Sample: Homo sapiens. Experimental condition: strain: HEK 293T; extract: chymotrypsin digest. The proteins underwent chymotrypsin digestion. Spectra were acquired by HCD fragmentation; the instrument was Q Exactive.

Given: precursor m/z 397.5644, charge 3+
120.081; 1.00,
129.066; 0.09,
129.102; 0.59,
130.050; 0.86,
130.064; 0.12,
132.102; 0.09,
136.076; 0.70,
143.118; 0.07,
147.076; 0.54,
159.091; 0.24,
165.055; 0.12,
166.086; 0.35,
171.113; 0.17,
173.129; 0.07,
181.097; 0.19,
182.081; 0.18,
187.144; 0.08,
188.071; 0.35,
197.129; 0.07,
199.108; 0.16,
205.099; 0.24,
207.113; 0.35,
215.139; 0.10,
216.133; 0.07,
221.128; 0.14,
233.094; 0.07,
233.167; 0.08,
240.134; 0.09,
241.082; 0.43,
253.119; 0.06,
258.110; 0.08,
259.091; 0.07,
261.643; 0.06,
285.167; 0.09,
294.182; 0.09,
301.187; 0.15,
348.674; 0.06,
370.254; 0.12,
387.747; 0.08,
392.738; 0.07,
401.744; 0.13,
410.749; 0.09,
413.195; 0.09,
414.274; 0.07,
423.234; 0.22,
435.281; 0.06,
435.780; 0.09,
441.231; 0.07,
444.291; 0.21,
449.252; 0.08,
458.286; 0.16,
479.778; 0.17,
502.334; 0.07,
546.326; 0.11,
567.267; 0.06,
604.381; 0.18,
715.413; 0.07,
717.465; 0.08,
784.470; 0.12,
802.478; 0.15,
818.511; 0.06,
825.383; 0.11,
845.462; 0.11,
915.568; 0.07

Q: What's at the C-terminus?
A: Q = glutamine.

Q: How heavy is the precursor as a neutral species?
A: Subtract 1.00728 from the m/z and multiply the result by 3: 1189.671 Da.

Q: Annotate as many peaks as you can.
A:
147.076	y1 +Q
216.133	b2 +KS
604.381	b5 +KFL
802.478	b7 +PT
401.744	b7^2
915.568	b8 +L
458.286	b8^2
129.066	y1-H2O
130.050	y1-NH3
258.110	y2-H2O
259.091	y2-NH3
199.108	b2-NH3
294.182	b5-NH3^2
784.470	b7-H2O
392.738	b7-H2O^2
441.231	int(PTLE)
120.081	F immonium

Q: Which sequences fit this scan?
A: {"KSKFLPTLEQ": "confident"}